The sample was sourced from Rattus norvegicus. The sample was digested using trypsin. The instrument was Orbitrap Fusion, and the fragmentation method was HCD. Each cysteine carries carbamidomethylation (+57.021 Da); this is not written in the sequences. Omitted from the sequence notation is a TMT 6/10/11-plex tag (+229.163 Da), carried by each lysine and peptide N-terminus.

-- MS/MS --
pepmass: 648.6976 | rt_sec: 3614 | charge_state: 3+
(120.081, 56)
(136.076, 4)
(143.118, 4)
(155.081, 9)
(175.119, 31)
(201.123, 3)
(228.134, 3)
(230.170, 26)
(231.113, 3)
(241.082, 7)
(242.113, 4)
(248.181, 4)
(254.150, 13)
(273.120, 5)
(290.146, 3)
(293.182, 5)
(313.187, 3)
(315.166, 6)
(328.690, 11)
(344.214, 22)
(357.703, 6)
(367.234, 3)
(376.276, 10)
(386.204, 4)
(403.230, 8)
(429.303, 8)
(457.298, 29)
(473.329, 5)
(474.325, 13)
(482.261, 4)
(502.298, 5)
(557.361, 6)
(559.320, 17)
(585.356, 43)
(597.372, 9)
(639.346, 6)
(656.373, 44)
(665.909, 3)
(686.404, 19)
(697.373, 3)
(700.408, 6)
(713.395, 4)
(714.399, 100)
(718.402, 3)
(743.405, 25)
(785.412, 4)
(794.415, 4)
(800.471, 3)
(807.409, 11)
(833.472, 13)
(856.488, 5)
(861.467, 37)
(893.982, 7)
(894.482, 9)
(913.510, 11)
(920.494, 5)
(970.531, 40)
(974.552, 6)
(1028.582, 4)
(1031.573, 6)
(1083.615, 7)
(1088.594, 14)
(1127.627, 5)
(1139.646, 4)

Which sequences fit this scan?
NLQEFLGGLSPGVLDR
ID confidence: 99%

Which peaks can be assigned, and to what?
b4	714.399
immonium F	120.081
y6	656.373
b3	585.356
y10	970.531
b5	861.467
y1	175.119
b2	457.298
cleaved tag	230.170
y7	743.405
b1	344.214
a4	686.404
y5	559.320
b8	1088.594
int PGV	254.150
a5	833.472
y6^2+	328.690
y9	913.510
int PG	155.081
a2	429.303
y3	403.230
y11	1083.615
y6-NH3	639.346
b7	1031.573
a3	557.361
int GGLS	315.166
b6	974.552
y4	502.298
y2-NH3	273.120
y8	856.488
int PGVLD	482.261
int SPG	242.113
y3-NH3	386.204
int LS	201.123
b4-NH3	697.373
int PGVL	367.234
int LGG	228.134
y2	290.146

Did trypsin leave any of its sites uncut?
No missed cleavages.

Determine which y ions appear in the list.
y1, y2, y3, y4, y5, y6, y7, y8, y9, y10 and y11.